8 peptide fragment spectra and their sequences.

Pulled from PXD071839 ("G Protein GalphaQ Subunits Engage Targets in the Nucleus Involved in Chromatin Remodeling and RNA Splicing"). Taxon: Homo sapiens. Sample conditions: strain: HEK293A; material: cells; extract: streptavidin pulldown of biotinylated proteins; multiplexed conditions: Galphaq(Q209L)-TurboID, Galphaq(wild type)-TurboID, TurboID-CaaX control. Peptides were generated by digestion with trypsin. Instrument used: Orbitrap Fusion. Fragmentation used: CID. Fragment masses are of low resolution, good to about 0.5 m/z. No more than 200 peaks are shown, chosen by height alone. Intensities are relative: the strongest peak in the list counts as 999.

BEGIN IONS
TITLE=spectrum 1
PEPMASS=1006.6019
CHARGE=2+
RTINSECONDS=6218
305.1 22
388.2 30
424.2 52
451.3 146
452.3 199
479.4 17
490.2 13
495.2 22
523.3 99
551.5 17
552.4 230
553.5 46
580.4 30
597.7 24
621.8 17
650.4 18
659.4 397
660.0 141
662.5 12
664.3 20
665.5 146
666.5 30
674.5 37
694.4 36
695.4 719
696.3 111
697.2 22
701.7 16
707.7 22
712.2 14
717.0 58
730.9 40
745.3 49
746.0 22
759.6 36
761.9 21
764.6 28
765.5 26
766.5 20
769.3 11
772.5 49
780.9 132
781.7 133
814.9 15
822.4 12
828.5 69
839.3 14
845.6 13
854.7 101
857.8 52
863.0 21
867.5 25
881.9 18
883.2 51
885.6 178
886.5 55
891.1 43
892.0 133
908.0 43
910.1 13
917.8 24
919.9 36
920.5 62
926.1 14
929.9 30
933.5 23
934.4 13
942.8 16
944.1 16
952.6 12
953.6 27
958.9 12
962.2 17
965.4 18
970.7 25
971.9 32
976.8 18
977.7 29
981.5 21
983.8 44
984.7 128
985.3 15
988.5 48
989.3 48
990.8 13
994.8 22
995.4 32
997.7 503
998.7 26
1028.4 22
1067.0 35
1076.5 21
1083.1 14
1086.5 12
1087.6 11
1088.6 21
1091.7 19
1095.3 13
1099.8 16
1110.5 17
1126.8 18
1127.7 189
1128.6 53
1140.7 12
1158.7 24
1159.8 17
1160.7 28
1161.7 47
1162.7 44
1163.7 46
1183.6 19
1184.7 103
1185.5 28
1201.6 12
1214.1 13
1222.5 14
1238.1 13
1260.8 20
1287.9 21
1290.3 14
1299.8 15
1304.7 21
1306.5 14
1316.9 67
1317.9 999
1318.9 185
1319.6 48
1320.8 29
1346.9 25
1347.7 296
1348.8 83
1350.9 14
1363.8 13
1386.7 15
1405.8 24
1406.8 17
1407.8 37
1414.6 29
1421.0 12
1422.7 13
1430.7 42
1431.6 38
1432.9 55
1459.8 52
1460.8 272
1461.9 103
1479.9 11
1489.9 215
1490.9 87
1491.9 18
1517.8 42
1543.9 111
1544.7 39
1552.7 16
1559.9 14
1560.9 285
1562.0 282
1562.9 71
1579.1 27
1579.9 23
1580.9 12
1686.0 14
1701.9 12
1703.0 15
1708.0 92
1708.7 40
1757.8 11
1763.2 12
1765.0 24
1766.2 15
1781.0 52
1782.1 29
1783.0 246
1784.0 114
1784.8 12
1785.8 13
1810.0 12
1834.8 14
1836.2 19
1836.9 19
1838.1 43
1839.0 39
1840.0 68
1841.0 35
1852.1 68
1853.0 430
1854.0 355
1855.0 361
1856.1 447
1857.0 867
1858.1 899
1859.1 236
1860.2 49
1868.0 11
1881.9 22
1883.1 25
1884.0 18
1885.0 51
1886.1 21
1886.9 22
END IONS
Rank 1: [TMTpro]-FAGDK[TMTpro]GYLTK[TMTpro]
Estimated confidence: high
Lower-ranked matches: none in contention
Precursor error: -1.6 ppm
Order not shown by the fragments: none
Fragment annotation:
451.3	y1
665.5	y3
828.5	y4
885.6	y5
1317.9	y6
659.4	y6^2
717.0	y7^2
1489.9	y8
1560.9	y9
780.9	y9^2
452.3	b1
523.3	b2
580.4	b3
695.4	b4
1127.7	b5
1184.7	b6
1347.7	b7
1460.8	b8
867.5	y5-H2O
424.2	a1
552.4	y2 or a3
1543.9	b9-H2O or y9-NH3
997.7	precursor-H2O^2
666.5	y3+i
696.3	b4+i
886.5	y5+i
1128.6	b5+i
1185.5	b6+i
1318.9	y6+i
1348.8	b7+i
1461.9	b8+i
1490.9	y8+i

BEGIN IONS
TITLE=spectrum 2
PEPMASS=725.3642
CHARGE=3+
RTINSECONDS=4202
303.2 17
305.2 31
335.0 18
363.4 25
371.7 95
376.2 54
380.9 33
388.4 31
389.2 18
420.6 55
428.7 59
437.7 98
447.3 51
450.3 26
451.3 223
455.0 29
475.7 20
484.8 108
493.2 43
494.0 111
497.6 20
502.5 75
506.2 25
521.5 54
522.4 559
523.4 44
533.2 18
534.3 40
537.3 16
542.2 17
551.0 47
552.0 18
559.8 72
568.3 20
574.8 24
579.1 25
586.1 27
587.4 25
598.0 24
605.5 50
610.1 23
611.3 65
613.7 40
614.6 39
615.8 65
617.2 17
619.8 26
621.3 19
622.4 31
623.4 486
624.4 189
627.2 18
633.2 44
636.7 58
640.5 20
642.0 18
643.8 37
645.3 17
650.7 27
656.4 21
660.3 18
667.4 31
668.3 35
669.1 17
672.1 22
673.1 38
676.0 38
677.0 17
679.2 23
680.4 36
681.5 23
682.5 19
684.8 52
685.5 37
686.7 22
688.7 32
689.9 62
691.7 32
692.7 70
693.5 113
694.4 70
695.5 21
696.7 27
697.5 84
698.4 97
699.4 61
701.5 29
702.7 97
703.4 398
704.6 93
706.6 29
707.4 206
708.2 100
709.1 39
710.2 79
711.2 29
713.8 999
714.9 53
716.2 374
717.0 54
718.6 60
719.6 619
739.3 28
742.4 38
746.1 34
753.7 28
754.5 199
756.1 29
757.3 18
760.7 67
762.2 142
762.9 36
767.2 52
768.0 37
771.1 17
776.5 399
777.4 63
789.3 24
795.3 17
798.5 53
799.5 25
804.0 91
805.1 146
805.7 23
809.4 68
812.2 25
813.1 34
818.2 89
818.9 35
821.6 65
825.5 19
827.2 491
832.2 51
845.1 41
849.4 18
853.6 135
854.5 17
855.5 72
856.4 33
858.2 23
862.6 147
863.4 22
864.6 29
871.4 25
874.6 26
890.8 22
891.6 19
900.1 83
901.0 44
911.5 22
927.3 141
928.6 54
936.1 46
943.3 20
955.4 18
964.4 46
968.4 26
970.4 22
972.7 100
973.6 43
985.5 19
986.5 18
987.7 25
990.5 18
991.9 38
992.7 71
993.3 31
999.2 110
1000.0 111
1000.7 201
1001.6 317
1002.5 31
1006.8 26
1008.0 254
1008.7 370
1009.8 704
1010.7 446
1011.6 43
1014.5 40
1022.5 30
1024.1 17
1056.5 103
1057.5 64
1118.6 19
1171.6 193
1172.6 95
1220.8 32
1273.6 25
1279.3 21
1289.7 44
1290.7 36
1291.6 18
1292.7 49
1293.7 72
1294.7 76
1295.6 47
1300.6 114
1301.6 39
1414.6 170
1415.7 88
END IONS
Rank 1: [TMTpro]-AASYTEEDENHTAK[TMTpro]
Estimated confidence: high
Lower-ranked matches: none in contention
Precursor error: -3.5 ppm
Order not shown by the fragments: none
Fragment annotation:
451.3	y1
522.4	y2
623.4	y3
874.6	y5
437.7	y5^2
1118.6	y7
900.1	y13^2
376.2	b1
447.3	b2
534.3	b3
697.5	b4
798.5	b5
1056.5	b7
1171.6	b8
1300.6	b9
1414.6	b10
776.5	b11^2
827.2	b12^2
862.6	b13^2
853.6	b13-H2O^2
719.6	precursor-H2O^3
523.4	y2+i
799.5	b5+i
1057.5	b7+i
1172.6	b8+i
1301.6	b9+i
1415.7	b10+i

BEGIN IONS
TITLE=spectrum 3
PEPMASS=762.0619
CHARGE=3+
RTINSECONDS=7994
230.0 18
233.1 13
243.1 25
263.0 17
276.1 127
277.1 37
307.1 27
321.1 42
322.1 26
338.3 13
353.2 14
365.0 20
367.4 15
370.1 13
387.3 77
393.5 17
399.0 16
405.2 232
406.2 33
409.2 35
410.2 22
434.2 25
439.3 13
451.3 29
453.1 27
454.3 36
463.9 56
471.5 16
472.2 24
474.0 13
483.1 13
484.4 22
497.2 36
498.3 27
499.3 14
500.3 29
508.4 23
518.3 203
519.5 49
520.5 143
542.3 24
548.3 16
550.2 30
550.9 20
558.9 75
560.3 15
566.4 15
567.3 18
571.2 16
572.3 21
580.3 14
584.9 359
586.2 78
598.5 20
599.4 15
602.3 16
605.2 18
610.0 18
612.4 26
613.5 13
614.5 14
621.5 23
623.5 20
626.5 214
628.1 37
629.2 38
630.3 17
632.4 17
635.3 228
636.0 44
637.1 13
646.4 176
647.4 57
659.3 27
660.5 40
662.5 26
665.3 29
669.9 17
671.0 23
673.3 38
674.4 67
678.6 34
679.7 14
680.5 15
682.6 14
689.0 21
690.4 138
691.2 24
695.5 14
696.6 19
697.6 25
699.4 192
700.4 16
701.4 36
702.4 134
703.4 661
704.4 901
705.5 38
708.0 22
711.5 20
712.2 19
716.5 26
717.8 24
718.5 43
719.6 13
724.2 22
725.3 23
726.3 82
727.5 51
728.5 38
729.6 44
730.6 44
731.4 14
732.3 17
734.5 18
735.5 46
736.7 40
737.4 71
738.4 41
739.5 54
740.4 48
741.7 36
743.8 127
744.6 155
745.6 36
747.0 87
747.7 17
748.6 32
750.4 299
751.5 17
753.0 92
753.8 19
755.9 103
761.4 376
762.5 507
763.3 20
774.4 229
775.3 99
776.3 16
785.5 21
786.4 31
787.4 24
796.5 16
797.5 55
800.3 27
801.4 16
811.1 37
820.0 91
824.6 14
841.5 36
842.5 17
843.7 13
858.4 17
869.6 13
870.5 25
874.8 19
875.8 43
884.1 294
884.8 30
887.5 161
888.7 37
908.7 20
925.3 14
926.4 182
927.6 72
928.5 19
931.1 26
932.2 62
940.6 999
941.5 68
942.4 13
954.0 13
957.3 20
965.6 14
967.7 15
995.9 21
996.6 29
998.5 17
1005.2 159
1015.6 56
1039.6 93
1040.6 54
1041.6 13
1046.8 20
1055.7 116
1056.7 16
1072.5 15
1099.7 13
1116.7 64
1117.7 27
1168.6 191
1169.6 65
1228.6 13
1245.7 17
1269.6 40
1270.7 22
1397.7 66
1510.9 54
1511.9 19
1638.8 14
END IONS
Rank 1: [TMTpro]-EYEAELETQLQQIETR
Estimated confidence: high
Lower-ranked matches: none in contention
Precursor error: +3.7 ppm
Order not shown by the fragments: Y2-E3
Fragment annotation:
276.1	y2
405.2	y3
518.3	y4
646.4	y5
774.4	y6
887.5	y7
1015.6	y8
508.4	y8^2
1116.7	y9
558.9	y9^2
744.6	y12^2
434.2	b1
726.3	b3
797.5	b4
926.4	b5
1039.6	b6
520.5	b6^2
1168.6	b7
584.9	b7^2
1269.6	b8
635.3	b8^2
1397.7	b9
699.4	b9^2
1510.9	b10
755.9	b10^2
820.0	b11^2
884.1	b12^2
940.6	b13^2
1005.2	b14^2
1055.7	b15^2
500.3	y4-H2O
626.5	b8-H2O^2
690.4	b9-H2O^2
747.0	b10-H2O^2
406.2	y3+i
519.5	y4+i
647.4	y5+i
775.3	y6+i
888.7	y7+i
927.6	b5+i
1040.6	b6+i
1117.7	y9+i
1169.6	b7+i
1270.7	b8+i
1511.9	b10+i

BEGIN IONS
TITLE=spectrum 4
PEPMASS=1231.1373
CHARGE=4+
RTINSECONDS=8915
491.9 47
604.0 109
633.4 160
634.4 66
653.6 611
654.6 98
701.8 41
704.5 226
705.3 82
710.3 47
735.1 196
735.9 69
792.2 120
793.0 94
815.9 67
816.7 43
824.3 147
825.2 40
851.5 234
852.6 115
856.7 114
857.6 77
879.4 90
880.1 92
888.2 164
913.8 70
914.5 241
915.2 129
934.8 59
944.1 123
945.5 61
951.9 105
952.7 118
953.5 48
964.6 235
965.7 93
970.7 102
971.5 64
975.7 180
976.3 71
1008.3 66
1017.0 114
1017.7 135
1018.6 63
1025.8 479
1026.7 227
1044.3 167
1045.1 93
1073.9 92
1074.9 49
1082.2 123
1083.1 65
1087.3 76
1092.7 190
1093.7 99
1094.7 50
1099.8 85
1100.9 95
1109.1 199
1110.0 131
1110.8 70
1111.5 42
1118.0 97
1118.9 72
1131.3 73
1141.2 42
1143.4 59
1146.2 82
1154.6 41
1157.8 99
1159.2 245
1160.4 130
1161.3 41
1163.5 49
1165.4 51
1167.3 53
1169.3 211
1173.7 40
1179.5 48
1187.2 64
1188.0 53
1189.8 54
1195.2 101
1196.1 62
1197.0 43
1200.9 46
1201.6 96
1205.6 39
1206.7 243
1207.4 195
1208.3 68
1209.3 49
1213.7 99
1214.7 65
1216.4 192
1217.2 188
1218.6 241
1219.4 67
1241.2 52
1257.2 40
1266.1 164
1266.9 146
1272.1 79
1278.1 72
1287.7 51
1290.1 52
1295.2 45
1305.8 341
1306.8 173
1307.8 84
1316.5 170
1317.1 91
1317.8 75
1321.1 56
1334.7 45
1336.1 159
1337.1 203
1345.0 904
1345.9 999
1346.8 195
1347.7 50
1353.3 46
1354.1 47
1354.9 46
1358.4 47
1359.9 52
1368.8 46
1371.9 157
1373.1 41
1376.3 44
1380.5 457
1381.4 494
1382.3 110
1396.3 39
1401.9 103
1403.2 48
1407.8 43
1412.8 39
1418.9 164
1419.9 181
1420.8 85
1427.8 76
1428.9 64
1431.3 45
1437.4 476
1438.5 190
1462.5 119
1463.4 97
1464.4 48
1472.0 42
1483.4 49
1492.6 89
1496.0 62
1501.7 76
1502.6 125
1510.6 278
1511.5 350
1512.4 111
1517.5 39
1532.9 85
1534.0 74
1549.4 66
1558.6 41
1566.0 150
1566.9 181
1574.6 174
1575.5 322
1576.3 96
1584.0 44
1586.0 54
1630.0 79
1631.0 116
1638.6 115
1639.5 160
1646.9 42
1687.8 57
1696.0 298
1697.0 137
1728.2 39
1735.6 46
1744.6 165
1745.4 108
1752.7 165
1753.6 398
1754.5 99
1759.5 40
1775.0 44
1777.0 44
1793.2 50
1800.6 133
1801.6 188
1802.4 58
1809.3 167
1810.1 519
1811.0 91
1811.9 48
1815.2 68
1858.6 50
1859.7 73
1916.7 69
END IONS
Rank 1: [TMTpro]-TNIAFLQNVLNNQQFLAGTVDTQFIDENPELFQLRPAQNR
Estimated confidence: high
Lower-ranked matches: none in contention
Precursor error: -5.7 ppm
Order not shown by the fragments: T1-I3, T19-V20, D21-F24, I25-D26, E27-N28, P29-R40
Fragment annotation:
735.1	y12^2
856.7	y14^2
970.7	y16^2
1216.4	y20^2
1316.5	y22^2
1345.0	y23^2
1380.5	y24^2
1510.6	y26^2
1574.6	y27^2
1638.6	y28^2
1752.7	y30^2
1809.3	y31^2
1858.6	y32^2
633.4	b3
704.5	b4
851.5	b5
964.6	b6
1092.7	b7
1206.7	b8
1305.8	b9
653.6	b9^2
1418.9	b10
1532.9	b11
1646.9	b12
1775.0	b13
1025.8	b15^2
1371.9	y11 or y24-NH3^2
634.4	b3+i
705.3	b4+i
852.6	b5+i
965.7	b6+i
1093.7	b7+i
1306.8	b9+i
1419.9	b10+i
1534.0	b11+i

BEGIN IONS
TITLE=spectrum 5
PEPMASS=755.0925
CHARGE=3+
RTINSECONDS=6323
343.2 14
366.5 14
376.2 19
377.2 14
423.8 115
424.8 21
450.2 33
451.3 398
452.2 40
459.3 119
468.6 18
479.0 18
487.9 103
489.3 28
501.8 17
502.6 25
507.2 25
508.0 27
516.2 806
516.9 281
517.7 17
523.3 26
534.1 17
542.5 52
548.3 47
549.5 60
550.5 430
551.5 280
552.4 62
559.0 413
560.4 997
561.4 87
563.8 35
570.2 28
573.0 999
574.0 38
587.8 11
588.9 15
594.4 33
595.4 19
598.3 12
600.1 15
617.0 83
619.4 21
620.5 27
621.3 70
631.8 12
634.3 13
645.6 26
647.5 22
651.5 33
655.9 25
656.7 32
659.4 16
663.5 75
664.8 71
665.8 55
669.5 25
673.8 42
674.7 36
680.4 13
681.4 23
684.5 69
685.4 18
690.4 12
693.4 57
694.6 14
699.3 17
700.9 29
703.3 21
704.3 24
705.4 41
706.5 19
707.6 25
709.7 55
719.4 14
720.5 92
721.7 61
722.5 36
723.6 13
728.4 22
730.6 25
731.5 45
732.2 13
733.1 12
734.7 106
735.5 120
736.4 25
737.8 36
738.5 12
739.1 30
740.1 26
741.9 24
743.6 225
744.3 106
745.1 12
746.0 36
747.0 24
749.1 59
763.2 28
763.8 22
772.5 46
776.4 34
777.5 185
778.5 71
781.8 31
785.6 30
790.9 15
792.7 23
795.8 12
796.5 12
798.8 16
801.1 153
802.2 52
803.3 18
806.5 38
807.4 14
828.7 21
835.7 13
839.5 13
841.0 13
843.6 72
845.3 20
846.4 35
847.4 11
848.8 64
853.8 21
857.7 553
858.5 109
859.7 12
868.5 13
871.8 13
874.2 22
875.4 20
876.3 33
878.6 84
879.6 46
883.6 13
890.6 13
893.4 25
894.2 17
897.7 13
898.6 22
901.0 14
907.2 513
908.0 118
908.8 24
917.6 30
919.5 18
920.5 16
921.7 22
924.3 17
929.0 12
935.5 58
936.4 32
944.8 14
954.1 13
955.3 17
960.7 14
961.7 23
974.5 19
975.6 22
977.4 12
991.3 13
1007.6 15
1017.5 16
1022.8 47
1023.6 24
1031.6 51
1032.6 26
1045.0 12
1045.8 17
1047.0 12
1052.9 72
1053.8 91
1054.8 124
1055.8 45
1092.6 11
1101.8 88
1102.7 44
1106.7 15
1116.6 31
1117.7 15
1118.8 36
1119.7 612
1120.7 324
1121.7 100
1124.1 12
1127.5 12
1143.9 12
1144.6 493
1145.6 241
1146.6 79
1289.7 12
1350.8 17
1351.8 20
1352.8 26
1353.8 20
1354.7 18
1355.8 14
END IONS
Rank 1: [TMTpro]-AFAHDAGGLPSGTGGLVK[TMTpro]
Estimated confidence: high
Lower-ranked matches: none in contention
Precursor error: -2.7 ppm
Order not shown by the fragments: A1-F2, P10-G12
Fragment annotation:
451.3	y1
550.5	y2
663.5	y3
720.5	y4
777.5	y5
878.6	y6
1119.7	y9
560.4	y9^2
617.0	y10^2
523.3	b2
594.4	b3
731.5	b4
846.4	b5
423.8	b5^2
459.3	b6^2
487.9	b7^2
1031.6	b8
516.2	b8^2
1144.6	b9
573.0	b9^2
801.1	b15^2
857.7	b16^2
907.2	b17^2
452.2	y1+i
778.5	y5+i
847.4	b5+i
879.6	y6+i
1032.6	b8+i
1120.7	y9+i
1145.6	b9+i

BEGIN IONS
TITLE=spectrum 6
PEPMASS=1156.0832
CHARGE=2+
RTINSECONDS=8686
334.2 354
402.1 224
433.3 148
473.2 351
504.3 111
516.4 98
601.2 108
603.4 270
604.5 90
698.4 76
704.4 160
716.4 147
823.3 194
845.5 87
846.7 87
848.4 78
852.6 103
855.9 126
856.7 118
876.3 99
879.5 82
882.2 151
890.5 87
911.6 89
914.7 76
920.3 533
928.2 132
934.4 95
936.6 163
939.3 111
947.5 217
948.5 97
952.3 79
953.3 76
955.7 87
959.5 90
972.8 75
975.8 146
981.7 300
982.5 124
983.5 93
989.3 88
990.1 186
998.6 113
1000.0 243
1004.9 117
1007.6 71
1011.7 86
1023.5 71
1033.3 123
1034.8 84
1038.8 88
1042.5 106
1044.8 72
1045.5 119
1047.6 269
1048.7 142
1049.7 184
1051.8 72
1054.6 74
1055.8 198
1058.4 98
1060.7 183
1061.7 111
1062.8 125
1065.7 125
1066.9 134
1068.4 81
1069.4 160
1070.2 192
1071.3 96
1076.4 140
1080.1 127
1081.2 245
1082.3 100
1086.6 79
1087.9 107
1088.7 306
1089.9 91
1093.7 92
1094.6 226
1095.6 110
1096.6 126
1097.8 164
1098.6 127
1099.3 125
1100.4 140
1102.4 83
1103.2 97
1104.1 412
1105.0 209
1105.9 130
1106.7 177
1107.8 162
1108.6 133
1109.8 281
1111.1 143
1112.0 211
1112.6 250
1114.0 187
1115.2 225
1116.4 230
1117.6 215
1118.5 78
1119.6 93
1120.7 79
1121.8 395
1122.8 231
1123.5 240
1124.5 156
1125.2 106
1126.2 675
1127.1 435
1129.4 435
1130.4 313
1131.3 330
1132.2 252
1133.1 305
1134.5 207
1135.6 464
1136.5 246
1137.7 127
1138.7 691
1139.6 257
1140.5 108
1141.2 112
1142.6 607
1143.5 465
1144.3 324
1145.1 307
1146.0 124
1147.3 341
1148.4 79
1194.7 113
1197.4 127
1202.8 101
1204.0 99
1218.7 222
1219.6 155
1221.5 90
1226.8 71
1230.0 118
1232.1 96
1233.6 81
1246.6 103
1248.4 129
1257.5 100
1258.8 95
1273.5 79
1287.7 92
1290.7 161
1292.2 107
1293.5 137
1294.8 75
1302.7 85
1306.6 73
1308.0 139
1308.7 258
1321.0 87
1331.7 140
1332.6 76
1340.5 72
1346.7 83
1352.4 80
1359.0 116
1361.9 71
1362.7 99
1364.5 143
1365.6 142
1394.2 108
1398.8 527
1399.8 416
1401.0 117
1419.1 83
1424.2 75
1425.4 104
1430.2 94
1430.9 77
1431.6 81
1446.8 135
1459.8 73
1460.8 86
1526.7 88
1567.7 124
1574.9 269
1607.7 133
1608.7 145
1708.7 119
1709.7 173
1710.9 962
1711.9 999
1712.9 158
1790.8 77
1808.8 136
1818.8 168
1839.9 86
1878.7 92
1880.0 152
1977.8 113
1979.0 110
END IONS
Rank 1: [Acetyl]-MDLAQPSQPVDELELSVLER
Estimated confidence: fairly high
Lower-ranked matches: none in contention
Precursor error: +4.5 ppm
Order not shown by the fragments: M1-L3, P9-V10, D11-L13, V17-R20
Fragment annotation:
516.4	y4
603.4	y5
716.4	y6
845.5	y7
1202.8	y10
1398.8	y12
1526.7	y13
1710.9	y15
920.3	y16^2
402.1	b3
473.2	b4
601.2	b5
698.4	b6
1147.3	precursor-H2O^2
604.5	y5+i
1399.8	y12+i
1711.9	y15+i

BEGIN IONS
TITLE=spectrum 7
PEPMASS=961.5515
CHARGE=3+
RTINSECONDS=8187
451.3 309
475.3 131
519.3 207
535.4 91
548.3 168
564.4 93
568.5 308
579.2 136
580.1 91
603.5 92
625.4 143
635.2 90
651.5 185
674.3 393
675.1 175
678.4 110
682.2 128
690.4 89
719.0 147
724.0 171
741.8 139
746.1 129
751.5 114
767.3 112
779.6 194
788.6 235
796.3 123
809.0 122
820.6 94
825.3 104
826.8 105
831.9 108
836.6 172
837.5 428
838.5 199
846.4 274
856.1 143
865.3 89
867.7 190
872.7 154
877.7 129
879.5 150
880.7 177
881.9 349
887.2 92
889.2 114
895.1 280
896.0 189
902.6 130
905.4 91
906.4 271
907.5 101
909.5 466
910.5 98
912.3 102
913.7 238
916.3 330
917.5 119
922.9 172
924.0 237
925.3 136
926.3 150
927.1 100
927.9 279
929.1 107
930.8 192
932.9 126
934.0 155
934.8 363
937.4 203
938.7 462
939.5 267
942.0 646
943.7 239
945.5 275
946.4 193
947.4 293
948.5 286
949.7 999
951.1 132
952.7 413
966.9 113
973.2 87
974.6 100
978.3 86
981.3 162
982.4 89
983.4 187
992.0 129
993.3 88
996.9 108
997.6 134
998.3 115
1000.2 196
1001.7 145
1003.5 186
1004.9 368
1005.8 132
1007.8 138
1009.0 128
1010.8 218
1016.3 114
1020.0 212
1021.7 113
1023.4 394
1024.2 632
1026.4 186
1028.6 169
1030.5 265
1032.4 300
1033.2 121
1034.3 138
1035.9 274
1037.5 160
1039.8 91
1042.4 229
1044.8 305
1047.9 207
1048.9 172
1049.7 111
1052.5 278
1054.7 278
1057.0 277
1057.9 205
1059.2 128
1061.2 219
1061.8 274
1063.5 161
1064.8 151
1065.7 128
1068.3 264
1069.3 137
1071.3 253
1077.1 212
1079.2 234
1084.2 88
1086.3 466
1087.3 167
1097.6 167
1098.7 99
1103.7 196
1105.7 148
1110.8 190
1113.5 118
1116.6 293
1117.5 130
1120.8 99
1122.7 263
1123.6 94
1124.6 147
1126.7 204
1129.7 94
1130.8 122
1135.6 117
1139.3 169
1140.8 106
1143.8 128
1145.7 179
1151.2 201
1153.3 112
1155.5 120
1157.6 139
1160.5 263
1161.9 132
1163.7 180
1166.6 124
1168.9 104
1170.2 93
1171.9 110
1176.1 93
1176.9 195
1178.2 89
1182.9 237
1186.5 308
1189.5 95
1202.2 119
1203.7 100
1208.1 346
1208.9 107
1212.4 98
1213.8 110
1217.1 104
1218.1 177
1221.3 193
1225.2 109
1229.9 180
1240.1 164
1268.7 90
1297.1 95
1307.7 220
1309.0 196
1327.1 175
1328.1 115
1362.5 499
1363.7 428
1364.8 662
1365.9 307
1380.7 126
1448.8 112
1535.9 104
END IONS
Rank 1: [TMTpro]-VDIK[TMTpro]APDVEGQGLDWSLK[TMTpro]
Estimated confidence: high
Lower-ranked matches: none in contention
Precursor error: -1.5 ppm
Order not shown by the fragments: V1-D2, I3-A5, P6-D7, G10-Q11
Fragment annotation:
451.3	y1
564.4	y2
651.5	y3
837.5	y4
952.7	y5
1122.7	y7
1307.7	y9
719.0	y10^2
1535.9	y11
1182.9	y16^2
519.3	b2
568.5	b5^2
674.3	b7^2
788.6	b9^2
909.5	b12^2
1023.4	b14^2
838.5	y4+i
1123.6	y7+i

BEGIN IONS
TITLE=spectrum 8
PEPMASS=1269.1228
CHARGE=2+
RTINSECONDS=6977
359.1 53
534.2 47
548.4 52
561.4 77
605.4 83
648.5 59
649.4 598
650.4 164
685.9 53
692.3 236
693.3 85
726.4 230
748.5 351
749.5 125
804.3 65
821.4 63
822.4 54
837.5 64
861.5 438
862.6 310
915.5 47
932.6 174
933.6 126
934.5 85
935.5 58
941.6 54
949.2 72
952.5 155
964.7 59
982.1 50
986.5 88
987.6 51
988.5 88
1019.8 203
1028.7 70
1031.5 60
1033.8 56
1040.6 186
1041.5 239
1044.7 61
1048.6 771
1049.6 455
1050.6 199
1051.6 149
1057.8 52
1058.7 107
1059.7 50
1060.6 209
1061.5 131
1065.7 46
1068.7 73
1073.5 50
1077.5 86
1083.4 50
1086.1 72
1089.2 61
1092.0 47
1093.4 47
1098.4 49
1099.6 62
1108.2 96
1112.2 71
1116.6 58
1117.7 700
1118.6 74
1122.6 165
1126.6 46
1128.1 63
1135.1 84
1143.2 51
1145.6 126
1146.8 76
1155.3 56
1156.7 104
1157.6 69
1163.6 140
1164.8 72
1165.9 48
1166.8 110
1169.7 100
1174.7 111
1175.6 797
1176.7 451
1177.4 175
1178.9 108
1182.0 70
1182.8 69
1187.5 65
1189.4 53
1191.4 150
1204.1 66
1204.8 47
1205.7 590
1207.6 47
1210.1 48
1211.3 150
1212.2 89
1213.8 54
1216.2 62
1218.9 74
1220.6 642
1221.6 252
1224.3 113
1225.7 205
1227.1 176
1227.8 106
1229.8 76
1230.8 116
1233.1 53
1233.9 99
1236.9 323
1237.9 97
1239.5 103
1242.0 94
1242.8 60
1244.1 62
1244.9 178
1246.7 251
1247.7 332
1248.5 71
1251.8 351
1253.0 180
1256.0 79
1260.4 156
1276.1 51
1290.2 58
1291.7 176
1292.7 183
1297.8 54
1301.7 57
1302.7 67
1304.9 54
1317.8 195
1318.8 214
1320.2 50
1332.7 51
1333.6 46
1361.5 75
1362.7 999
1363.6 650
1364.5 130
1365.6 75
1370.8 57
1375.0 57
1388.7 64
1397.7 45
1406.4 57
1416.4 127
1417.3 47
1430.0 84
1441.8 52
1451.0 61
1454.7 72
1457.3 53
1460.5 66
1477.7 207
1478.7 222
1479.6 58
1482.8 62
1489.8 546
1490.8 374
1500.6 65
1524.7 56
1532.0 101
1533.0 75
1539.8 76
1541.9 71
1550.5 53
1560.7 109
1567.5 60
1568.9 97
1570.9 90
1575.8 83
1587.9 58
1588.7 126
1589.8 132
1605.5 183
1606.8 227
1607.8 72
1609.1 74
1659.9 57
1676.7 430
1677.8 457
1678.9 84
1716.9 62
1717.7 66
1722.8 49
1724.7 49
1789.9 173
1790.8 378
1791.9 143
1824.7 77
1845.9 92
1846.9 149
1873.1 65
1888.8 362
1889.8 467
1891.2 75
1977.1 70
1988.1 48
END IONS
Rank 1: [TMTpro]-TQDVLAQDAAGDNLEMMAPSR
Estimated confidence: high
Lower-ranked matches: none in contention
Precursor error: +3.5 ppm
Order not shown by the fragments: T1-D3, M17-R21
Fragment annotation:
561.4	y5
692.3	y6
821.4	y7
934.5	y8
1048.6	y9
1163.6	y10
1220.6	y11
1291.7	y12
1362.7	y13
1477.7	y14
1676.7	y16
1789.9	y17
1888.8	y18
649.4	b3
748.5	b4
861.5	b5
932.6	b6
1060.6	b7
1175.6	b8
1246.7	b9
1317.8	b10
1489.8	b12
1716.9	b14
1845.9	b15
1977.1	b16
804.3	y7-NH3
1031.5	y9-NH3
1145.6	y10-H2O
1588.7	y15-NH3
915.5	b6-NH3
1575.8	a13
1260.4	precursor-H2O^2
650.4	b3+i
693.3	y6+i
749.5	b4+i
862.6	b5+i
933.6	b6+i
935.5	y8+i
1049.6	y9+i
1061.5	b7+i
1146.8	y10-H2O+i
1164.8	y10+i
1176.7	b8+i
1221.6	y11+i
1363.6	y13+i
1478.7	y14+i
1490.8	b12+i
1589.8	y15-NH3+i
1677.8	y16+i
1717.7	b14+i
1889.8	y18+i